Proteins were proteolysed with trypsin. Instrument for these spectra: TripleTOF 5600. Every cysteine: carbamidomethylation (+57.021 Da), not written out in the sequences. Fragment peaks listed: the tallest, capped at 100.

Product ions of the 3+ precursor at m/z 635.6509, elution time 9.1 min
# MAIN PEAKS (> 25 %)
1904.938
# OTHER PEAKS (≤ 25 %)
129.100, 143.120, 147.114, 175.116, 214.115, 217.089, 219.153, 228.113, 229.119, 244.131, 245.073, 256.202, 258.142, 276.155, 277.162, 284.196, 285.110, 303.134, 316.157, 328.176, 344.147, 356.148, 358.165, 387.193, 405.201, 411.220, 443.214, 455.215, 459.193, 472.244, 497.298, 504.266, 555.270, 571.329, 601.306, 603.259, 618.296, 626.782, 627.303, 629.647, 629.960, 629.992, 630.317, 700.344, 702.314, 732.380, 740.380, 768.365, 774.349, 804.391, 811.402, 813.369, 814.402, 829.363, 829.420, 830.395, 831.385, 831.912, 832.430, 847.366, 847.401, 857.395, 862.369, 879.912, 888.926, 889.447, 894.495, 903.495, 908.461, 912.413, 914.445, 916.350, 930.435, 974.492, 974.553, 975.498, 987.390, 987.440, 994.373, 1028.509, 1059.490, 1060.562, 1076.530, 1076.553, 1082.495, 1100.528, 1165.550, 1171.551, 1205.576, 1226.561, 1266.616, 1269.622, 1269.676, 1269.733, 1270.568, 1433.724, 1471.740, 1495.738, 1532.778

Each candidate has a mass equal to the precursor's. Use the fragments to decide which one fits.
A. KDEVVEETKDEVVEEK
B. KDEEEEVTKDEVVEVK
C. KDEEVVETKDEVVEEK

KDEVVEETKDEVVEEK, choice A.

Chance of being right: 99%
Fragment matches: 1904.938 = p, 888.926 = y15²⁺, 847.401 = y7, 258.142 = y2-H2O, 504.266 = y4, 472.244 = b4, 1076.553 = y9, 455.215 = b4-NH3, 276.155 = y2, 629.647 = p-H2O³⁺, 975.498 = y8, 930.435 = b8, 387.193 = y3-H2O, 912.413 = b8-H2O, 700.344 = b6, 1205.576 = y10, 405.201 = y3, 1532.778 = y13, 147.114 = y1, 1433.724 = y12, 244.131 = b2, 356.148 = b3-NH3, 879.912 = b15²⁺, 228.113 = b4-NH3²⁺, 732.380 = y6